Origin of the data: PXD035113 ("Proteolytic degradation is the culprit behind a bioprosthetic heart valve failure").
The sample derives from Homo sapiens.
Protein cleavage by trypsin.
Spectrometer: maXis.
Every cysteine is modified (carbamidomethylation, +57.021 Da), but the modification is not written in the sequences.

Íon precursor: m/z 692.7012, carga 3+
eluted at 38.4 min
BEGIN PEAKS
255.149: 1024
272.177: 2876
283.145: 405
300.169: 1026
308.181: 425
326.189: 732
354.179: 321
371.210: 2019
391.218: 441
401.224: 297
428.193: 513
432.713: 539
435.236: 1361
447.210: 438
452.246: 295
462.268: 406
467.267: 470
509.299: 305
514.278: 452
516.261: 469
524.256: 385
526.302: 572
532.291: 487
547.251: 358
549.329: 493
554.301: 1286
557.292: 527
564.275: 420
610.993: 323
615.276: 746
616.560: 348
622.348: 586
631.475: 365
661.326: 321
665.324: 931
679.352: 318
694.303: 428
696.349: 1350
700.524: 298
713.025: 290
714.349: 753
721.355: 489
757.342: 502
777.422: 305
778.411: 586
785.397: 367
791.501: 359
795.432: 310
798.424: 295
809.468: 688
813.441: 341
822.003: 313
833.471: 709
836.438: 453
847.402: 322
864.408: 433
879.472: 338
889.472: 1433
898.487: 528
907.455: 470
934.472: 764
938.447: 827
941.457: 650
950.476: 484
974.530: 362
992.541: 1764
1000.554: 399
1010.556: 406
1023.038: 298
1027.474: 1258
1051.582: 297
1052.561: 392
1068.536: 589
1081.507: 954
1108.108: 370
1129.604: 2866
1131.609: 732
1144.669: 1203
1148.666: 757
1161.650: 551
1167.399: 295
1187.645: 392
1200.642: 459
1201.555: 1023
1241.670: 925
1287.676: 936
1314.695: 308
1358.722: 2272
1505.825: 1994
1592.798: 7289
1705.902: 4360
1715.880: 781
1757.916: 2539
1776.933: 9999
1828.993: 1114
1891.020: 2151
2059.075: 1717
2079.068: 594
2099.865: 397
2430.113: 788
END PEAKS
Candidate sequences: {"WLAISFASAHLTLTEPYR": "near certain"}
Calculated monoisotopic mass: 2075.0840 Da
Matched intensity: 44%
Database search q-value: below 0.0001
Measured neutral mass: 2075.082 Da
Order taken from the database: W1-L2, S5-F6, P16-R18
Peak assignments: y3 435.236, y4 564.275, y5 665.324, y6 778.411, y7 879.472, y8 992.541, y9 1129.604, y10 1200.642, y11 1287.676, y12 1358.722, y14 1592.798, y15 1705.902, y16 1776.933, b2 300.169, b3 371.210, y4-NH3 547.251, y8-H2O 974.530, a2 272.177